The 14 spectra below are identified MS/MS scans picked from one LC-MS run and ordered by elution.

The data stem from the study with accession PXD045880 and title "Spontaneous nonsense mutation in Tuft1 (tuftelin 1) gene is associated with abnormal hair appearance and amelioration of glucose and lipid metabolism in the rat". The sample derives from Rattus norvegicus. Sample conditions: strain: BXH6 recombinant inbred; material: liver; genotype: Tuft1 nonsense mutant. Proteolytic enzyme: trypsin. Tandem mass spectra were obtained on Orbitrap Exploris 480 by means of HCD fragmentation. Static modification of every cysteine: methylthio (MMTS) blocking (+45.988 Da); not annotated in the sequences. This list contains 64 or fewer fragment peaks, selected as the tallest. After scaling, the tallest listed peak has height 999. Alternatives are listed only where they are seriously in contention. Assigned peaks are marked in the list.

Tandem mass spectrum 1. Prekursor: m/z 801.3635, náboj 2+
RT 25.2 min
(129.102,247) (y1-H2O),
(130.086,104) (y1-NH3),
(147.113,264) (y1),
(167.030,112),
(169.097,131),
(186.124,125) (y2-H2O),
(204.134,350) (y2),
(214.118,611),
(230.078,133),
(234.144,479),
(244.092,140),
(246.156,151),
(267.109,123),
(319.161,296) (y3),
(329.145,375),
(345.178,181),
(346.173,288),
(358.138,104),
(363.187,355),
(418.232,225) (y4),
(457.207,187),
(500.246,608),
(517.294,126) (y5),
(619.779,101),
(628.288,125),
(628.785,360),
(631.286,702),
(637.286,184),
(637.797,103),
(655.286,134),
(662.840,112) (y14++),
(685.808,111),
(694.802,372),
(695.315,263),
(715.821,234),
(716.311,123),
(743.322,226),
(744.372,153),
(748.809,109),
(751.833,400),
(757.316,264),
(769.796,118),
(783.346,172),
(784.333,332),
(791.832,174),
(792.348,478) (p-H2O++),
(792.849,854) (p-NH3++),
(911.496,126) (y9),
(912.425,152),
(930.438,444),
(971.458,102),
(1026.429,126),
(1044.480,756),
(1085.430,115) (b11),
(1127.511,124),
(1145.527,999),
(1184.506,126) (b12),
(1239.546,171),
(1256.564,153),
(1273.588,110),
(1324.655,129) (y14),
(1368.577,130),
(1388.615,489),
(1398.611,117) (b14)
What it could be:
  CQGGNNAGHTVVVDGK, probability 0.90
Theoretical neutral mass: 1600.7086 Da; Intensity explained: 23%; Bonds covered: 7 of 15

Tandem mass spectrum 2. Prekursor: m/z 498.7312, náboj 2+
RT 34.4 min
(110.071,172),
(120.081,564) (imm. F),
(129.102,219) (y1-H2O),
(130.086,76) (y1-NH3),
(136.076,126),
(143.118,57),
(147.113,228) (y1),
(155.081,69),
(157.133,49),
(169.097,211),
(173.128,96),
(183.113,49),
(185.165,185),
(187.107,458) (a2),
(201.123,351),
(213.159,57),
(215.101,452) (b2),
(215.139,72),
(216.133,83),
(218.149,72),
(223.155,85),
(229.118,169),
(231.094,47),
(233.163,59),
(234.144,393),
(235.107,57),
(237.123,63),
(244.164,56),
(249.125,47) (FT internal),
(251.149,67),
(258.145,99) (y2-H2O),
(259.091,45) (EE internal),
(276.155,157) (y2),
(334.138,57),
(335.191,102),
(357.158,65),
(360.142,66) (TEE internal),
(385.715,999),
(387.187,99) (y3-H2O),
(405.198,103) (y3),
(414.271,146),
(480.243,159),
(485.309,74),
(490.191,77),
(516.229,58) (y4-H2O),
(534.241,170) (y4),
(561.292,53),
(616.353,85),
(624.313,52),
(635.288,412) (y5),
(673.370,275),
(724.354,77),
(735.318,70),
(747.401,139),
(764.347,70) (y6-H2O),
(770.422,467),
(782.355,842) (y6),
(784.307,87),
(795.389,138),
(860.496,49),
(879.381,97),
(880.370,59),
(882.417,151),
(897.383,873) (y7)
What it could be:
  VDFTEEEK, probability 0.99
Theoretical neutral mass: 995.4448 Da; Intensity explained: 45%; Bonds covered: 7 of 7
Apparently also in the isolation window: LSAYVDEAK/2 at m/z 498.26, with 201.123 b2 | 218.149 y2 | 561.292 y5 | 724.354 y6 | 795.389 y7 | 882.417 y8

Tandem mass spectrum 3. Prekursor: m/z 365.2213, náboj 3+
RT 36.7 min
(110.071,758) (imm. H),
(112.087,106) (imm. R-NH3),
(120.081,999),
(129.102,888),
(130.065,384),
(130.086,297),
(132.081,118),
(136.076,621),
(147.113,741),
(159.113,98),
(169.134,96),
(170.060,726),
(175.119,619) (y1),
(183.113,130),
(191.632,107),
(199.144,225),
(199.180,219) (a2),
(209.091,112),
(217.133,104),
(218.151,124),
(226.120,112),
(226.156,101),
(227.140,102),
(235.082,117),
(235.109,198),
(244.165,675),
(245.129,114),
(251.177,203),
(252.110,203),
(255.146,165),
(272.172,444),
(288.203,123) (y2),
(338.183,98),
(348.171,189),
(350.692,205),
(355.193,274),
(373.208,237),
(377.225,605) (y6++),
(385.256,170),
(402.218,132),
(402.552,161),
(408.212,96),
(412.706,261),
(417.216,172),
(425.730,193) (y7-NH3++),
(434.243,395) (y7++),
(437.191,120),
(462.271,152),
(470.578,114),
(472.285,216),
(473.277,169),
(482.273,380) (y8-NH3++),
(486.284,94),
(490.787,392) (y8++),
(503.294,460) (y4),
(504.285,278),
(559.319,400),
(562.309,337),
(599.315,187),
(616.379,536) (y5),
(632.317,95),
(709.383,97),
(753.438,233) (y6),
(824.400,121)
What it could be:
  ILNHLNTLR, probability 0.99
Theoretical neutral mass: 1092.6404 Da; Intensity explained: 29%; Bonds covered: 7 of 8

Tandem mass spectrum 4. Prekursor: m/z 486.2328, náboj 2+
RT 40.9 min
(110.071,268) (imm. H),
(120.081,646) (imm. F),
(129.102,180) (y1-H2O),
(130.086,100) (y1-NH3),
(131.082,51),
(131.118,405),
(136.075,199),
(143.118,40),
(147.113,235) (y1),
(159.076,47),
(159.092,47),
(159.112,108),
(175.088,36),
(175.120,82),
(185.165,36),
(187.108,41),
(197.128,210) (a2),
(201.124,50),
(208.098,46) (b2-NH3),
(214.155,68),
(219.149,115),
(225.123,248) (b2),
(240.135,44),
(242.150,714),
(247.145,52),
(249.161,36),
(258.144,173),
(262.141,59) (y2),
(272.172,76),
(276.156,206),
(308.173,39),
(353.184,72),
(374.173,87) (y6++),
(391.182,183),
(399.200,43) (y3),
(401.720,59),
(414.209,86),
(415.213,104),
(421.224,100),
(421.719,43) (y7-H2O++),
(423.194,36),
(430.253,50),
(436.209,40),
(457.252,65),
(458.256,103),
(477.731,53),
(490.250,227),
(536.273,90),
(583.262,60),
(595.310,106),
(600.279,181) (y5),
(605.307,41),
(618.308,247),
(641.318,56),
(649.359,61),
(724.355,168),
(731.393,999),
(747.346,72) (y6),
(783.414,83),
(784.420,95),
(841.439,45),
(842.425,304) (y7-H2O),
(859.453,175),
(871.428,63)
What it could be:
  [-17.0265]-QLFNSHDK, probability 0.98
Theoretical neutral mass: 970.4508 Da; Intensity explained: 31%; Bonds covered: 5 of 7

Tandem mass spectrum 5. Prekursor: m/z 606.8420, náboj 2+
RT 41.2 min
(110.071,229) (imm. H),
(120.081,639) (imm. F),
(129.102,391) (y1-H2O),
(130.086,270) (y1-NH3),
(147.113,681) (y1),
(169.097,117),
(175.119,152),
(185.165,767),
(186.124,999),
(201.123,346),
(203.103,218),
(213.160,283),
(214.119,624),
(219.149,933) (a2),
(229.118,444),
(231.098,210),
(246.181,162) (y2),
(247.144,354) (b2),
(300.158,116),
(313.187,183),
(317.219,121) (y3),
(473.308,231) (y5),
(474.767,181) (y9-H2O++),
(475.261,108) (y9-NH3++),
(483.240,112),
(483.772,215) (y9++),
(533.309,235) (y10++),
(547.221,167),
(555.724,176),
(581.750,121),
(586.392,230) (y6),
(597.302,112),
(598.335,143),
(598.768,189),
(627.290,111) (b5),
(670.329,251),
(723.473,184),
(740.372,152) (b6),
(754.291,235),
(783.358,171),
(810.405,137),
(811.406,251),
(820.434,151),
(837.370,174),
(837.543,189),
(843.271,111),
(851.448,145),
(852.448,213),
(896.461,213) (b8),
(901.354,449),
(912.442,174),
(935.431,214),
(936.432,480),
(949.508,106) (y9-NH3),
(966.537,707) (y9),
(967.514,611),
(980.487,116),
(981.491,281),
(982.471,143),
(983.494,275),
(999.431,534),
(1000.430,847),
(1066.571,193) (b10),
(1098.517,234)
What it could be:
  FVENHLGVAVK, probability 0.99
Theoretical neutral mass: 1211.6663 Da; Intensity explained: 35%; Bonds covered: 7 of 10

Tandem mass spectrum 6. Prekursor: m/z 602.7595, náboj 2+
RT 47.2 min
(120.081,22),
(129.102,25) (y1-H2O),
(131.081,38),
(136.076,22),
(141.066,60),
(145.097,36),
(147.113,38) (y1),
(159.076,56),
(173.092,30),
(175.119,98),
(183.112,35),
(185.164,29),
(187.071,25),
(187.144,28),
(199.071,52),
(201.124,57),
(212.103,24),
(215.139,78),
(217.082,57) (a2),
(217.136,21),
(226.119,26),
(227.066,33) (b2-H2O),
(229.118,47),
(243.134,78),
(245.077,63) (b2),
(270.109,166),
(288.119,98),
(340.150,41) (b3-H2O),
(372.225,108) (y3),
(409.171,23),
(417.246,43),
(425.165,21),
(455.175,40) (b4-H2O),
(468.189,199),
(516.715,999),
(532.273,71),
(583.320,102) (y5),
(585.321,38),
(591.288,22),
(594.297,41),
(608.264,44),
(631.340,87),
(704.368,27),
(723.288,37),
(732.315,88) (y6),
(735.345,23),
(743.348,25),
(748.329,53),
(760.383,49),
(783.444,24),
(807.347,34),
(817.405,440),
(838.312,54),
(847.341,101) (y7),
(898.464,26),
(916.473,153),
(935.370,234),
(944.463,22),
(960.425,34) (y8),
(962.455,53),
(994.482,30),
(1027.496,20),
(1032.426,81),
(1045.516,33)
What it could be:
  EDLDCPNPQK, probability 0.90
Theoretical neutral mass: 1203.4900 Da; Intensity explained: 15%; Bonds covered: 6 of 9

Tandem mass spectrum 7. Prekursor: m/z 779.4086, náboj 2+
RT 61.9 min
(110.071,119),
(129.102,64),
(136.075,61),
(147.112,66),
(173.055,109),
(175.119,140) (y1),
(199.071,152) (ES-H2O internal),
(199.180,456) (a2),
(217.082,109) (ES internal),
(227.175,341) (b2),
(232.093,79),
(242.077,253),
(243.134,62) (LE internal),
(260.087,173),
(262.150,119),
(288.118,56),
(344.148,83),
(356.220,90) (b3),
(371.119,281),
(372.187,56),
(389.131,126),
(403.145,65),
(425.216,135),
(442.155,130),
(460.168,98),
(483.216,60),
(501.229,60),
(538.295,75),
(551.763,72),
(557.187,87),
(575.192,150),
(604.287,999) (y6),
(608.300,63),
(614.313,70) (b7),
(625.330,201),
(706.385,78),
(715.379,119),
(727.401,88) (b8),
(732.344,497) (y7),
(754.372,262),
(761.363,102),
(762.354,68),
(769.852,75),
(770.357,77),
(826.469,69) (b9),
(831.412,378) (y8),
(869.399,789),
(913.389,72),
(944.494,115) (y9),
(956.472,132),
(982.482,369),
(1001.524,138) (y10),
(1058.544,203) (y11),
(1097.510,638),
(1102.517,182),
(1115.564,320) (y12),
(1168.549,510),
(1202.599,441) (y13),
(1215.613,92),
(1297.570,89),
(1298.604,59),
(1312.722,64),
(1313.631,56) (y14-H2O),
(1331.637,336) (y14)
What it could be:
  LLESGGGLVQPGGSMR, probability 0.99
Theoretical neutral mass: 1556.7981 Da; Intensity explained: 43%; Bonds covered: 10 of 15

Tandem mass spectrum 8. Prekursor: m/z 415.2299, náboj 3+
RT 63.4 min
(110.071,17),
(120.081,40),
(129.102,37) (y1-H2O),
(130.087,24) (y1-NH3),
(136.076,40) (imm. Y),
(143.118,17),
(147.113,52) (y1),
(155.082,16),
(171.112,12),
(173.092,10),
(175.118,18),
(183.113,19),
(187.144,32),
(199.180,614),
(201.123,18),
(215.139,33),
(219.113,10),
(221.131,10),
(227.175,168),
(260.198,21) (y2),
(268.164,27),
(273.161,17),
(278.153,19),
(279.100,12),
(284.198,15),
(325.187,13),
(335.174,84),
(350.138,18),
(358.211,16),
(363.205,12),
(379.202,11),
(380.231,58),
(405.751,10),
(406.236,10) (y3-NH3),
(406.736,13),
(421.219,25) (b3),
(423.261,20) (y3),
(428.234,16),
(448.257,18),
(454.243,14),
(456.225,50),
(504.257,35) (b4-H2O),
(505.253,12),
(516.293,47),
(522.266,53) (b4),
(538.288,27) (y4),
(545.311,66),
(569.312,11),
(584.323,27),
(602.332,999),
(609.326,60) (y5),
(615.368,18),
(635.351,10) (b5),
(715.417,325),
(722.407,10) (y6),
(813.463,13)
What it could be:
  RTYTLADYLK, probability 0.90
Theoretical neutral mass: 1242.6608 Da; Intensity explained: 12%; Bonds covered: 7 of 9

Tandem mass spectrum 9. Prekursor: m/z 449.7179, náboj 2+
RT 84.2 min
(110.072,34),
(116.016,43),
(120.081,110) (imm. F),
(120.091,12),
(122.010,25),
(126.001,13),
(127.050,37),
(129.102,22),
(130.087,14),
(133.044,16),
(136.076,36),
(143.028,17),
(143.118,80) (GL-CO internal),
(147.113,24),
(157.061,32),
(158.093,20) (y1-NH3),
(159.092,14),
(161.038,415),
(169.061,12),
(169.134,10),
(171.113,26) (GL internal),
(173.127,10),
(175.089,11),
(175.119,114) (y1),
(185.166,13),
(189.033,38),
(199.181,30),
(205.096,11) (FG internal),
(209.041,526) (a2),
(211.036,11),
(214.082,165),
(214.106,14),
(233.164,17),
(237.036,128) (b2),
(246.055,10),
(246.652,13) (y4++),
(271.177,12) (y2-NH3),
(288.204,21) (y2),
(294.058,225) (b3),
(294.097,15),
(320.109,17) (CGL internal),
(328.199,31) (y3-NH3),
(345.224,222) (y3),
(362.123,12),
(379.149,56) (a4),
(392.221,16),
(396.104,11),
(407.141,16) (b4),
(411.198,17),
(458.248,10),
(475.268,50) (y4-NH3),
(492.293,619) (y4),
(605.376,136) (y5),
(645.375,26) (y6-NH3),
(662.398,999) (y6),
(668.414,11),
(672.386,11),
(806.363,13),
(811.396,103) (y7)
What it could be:
  SCGLFGLR, probability 0.99
Theoretical neutral mass: 897.4201 Da; Intensity explained: 75%; Bonds covered: 7 of 7

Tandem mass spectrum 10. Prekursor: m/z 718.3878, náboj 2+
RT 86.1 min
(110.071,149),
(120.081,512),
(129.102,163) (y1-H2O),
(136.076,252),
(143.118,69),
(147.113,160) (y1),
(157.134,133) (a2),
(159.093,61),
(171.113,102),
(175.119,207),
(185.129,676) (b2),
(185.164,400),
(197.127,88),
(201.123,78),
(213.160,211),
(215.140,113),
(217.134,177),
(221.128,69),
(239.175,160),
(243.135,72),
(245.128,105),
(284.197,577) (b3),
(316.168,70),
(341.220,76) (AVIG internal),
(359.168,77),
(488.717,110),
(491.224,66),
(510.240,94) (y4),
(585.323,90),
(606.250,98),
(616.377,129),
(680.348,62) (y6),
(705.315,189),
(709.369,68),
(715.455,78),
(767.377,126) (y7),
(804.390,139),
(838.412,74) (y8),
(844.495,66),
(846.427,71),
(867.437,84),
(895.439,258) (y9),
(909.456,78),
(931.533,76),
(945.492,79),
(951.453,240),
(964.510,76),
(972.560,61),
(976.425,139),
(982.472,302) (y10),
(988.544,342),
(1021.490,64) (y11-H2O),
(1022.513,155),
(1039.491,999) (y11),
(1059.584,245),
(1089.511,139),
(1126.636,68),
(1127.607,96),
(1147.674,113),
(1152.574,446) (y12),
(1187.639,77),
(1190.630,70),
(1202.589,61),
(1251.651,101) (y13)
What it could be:
  IAVIGSGASGLTCIK, probability 0.99
Theoretical neutral mass: 1434.7575 Da; Intensity explained: 41%; Bonds covered: 10 of 14

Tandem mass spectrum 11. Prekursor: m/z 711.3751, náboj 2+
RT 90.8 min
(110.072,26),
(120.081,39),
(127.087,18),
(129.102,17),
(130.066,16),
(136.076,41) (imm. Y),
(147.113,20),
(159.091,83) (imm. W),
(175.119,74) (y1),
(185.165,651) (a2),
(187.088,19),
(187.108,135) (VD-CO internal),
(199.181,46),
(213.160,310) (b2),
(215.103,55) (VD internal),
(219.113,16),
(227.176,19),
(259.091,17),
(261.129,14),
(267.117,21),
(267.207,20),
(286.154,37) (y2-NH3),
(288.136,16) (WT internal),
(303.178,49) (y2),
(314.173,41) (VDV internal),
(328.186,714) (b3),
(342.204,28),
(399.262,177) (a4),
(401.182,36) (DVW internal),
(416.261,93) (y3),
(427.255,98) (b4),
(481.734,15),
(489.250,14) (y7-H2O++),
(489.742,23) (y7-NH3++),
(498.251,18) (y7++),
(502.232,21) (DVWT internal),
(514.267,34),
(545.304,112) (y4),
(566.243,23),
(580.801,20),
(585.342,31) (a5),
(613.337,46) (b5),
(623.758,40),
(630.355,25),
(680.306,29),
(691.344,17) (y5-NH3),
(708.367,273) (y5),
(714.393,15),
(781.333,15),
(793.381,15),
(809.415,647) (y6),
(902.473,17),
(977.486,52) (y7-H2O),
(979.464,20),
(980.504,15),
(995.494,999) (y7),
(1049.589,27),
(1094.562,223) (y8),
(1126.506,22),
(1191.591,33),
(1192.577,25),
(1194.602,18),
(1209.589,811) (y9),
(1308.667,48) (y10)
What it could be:
  LVDVWTYELQR, probability 0.99
Theoretical neutral mass: 1420.7351 Da; Intensity explained: 89%; Bonds covered: 10 of 10

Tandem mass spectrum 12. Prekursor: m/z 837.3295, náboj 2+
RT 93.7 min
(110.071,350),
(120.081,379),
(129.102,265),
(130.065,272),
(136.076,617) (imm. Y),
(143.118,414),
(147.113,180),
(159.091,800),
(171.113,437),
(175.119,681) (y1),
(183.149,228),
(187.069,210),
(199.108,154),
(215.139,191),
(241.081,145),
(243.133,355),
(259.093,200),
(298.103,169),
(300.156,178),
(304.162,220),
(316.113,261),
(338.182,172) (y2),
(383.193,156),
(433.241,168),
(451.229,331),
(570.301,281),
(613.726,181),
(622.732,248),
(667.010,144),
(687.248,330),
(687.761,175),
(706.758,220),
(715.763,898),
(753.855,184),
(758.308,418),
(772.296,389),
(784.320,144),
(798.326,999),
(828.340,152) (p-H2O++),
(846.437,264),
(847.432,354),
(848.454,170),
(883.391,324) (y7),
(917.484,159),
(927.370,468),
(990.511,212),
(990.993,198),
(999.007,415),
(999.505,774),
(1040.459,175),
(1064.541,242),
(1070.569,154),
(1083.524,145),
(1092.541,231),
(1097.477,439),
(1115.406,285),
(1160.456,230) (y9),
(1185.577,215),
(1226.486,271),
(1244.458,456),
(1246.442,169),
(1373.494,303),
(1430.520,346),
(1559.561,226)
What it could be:
  [-17.0265]-QVSSECQGEMLDYR, probability 0.90
Theoretical neutral mass: 1672.6531 Da; Intensity explained: 11%; Bonds covered: 4 of 13

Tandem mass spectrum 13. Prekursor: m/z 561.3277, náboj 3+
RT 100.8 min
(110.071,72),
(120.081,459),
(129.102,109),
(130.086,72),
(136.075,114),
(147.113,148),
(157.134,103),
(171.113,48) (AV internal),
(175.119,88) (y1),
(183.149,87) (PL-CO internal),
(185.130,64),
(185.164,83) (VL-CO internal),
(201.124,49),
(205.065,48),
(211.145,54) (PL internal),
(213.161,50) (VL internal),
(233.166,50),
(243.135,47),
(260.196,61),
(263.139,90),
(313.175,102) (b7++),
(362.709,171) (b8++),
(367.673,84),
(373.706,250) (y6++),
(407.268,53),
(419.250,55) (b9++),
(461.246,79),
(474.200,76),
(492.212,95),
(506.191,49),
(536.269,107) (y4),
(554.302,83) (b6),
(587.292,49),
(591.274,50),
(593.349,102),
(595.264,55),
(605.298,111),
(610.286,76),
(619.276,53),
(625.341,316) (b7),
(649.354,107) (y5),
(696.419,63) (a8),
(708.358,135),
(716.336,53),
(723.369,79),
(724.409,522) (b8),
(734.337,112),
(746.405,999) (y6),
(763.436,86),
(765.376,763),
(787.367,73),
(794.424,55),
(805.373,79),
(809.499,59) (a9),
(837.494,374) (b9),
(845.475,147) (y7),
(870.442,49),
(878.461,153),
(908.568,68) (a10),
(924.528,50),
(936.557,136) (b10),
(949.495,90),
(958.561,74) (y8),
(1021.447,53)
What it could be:
  SRPAAAAVLVPLCLVR, probability 0.99
Theoretical neutral mass: 1680.9531 Da; Intensity explained: 49%; Bonds covered: 8 of 15

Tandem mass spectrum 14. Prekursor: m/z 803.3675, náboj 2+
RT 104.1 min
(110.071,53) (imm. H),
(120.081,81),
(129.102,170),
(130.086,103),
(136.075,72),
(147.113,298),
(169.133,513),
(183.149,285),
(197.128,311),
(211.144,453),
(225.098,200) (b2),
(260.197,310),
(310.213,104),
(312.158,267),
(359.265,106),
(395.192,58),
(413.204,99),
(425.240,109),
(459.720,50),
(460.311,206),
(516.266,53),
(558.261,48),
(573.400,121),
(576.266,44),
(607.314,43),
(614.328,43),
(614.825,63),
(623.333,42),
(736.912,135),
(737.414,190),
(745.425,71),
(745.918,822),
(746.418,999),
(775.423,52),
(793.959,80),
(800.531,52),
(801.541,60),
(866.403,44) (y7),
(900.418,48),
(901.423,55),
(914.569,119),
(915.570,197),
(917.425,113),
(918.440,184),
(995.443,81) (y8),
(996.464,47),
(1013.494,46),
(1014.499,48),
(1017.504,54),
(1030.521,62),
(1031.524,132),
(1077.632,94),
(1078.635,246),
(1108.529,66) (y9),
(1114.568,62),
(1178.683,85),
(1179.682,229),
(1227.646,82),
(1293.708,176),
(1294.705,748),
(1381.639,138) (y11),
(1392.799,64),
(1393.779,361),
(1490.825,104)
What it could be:
  SHSWLESCIVGWR, probability 0.90
Theoretical neutral mass: 1604.7228 Da; Intensity explained: 6%; Bonds covered: 4 of 12
Apparently also in the isolation window: IPVDTYNNILTVLK/2 at m/z 801.96, with 147.113 y1 | 211.144 b2 | 260.197 y2 | 310.213 b3 | 359.265 y3 | 425.240 b4 | 460.311 y4 | 573.400 y5 | 914.569 y8 | 1030.521 b9 | 1077.632 y9 | 1178.683 y10 | 1293.708 y11